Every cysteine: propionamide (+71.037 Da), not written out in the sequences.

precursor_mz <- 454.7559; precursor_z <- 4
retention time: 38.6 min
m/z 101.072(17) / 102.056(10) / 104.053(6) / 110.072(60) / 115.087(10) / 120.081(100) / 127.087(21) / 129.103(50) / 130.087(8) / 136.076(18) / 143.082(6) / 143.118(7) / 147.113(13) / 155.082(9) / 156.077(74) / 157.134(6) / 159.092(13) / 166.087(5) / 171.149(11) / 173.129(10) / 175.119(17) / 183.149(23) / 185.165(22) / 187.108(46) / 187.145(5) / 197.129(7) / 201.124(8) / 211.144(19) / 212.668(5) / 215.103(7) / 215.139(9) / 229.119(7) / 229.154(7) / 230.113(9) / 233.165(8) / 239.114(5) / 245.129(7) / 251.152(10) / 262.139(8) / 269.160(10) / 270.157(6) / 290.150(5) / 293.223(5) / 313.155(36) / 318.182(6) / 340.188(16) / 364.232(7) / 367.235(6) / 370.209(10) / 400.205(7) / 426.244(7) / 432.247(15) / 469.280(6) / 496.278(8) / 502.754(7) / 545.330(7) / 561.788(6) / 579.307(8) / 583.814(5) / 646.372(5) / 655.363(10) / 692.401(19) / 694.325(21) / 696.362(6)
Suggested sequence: LKPLELTQTHWVTLH
ID confidence: 65%
Alternatives: none
Measured neutral mass: 1814.994 Da
Fragment matches:
101.072 imm(Q)
102.056 imm(E)
110.072 imm(H)
156.077 y(1)
159.092 imm(W)
251.152 y(2)-H2O
269.160 y(2)
340.188 internal PLE
370.209 y(3)
469.280 y(4)
502.754 y(8)-NH3²⁺
561.788 y(9)²⁺
655.363 y(5)

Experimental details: Protease for the digest: trypsin. Data were collected on Q Exactive.